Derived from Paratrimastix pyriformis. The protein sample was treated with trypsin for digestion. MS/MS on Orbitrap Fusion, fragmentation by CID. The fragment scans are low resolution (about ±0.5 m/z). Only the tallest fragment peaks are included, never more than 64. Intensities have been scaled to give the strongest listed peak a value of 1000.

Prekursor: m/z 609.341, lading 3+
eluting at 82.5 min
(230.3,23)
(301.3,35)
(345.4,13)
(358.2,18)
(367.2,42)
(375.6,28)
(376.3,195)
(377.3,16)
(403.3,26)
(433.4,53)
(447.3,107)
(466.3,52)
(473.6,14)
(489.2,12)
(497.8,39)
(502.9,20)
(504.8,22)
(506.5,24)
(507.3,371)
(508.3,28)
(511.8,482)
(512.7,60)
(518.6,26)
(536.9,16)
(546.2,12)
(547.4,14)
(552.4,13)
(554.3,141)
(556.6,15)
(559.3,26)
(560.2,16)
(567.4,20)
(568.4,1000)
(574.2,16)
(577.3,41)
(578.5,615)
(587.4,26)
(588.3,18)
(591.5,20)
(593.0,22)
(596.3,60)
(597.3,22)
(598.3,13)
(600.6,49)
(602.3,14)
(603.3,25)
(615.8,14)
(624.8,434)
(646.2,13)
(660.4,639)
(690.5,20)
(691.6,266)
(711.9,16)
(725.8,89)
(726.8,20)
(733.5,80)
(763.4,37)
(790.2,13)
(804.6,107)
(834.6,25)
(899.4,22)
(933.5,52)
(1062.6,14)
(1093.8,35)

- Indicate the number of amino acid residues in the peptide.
  A total of 12 residues.

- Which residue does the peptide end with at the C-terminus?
  K (lysine).

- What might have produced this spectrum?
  {"[TMT6plex]-APPTHC[Carbamidomethyl]ELLAMK[TMT6plex]": "99%"}

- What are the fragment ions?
  568.4 = b8++, 660.4 = b10++, 578.5 = y3, 511.8 = b7++, 624.8 = b9++, 507.3 = y2, 691.6 = y4, 376.3 = y1, 804.6 = y5, 447.3 = b6++, 725.8 = b11++, 733.5 = b5, 596.3 = b4, 933.5 = y6, 763.4 = y11++, 1093.8 = y7, 301.3 = b1, 508.3 = y2 13C, 597.3 = b4 13C, 377.3 = y1 13C